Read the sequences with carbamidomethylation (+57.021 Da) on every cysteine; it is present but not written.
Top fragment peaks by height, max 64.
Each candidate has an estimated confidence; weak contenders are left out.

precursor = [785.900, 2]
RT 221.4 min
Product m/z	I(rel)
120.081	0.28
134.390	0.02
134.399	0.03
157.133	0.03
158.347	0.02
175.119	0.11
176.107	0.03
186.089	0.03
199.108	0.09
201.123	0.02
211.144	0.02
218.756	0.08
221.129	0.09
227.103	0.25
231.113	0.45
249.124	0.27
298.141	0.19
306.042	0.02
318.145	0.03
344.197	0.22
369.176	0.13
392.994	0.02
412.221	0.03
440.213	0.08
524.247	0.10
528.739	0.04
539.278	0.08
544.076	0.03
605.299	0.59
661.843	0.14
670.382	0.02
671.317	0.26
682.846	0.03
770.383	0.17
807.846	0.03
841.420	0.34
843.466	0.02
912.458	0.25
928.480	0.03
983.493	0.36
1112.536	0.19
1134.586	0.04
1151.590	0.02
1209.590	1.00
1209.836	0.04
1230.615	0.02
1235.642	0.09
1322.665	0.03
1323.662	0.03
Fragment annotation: imm F (120.081), y1 (175.119), internal-PE-CO (199.108), internal-LP (211.144), a2 (221.129), internal-PE (227.103), b2-H2O (231.113), b2 (249.124), internal-PEA (298.141), b3-H2O (344.197), internal-PEAA (369.176), internal-PEAAA (440.213), y4 (524.247), y11(2+) (605.299), y12(2+) (661.843), y5 (671.317), y6 (770.383), y7 (841.420), y8 (912.458), y9 (983.493), y10 (1112.536), b11 (1134.586), y11 (1209.590), y12 (1322.665), y12+i (1323.662)
Proposed sequence: FTLPEAAAVFSFDR (very high)
Elemental formula: C74H107N17O21; Theoretical neutral mass: 1569.7827 Da; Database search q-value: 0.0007; Order not shown by the fragments: F1-T2, F12-D13

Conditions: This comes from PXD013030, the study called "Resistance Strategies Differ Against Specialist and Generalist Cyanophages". The sample was digested using trypsin. Instrument = Q Exactive; fragmentation = HCD.